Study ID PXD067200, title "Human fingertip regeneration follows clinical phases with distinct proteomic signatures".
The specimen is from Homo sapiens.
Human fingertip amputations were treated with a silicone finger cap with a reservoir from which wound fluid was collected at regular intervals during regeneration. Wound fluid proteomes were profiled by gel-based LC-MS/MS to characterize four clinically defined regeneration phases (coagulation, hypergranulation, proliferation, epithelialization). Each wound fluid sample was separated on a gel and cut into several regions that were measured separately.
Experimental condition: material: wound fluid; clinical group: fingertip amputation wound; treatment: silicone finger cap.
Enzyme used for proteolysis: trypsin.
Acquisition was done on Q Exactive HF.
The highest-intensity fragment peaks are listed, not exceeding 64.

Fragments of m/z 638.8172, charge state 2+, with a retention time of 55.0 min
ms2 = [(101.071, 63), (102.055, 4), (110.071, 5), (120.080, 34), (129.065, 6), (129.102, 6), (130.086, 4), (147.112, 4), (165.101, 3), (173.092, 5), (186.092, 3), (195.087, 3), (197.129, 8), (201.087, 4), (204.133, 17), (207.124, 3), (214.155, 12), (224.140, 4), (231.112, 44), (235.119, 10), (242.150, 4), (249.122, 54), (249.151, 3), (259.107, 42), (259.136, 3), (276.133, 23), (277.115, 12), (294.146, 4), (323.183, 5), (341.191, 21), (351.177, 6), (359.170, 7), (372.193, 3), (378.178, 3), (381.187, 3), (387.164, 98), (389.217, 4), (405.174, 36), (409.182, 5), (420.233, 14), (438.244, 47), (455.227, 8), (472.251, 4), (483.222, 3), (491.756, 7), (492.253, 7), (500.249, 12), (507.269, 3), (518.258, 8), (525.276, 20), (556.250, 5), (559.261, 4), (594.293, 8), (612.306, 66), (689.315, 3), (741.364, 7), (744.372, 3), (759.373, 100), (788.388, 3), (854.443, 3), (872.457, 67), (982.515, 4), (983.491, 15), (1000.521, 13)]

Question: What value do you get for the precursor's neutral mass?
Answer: In daltons, 1275.620, from (m/z − 1.00728) × 2.

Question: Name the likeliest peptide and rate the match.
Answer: EFQLFSSPHGK (almost certain, 99%)

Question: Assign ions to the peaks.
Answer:
  101.071 Q immonium
  102.055 a1
  110.071 H immonium
  120.080 F immonium
  129.102 y1-H2O
  130.086 y1-NH3
  147.112 y1
  195.087 int. HG
  204.133 y2
  207.124 int. PH-CO
  214.155 int. QL-CO
  235.119 int. PH
  242.150 int. QL
  249.122 a2
  259.107 b2-H2O
  276.133 int. FQ
  277.115 b2
  323.183 y3-H2O
  341.191 y3
  387.164 b3-H2O
  389.217 int. FQL
  405.174 b3
  409.182 int. SSPH
  420.233 y4-H2O
  438.244 y4
  491.756 y9-H2O 2+
  492.253 y9-NH3 2+
  500.249 b4-H2O
  507.269 y5-H2O
  518.258 b4
  525.276 y5
  594.293 y6-H2O
  612.306 y6
  741.364 y7-H2O
  759.373 y7
  854.443 y8-H2O
  872.457 y8
  983.491 y9-NH3
  1000.521 y9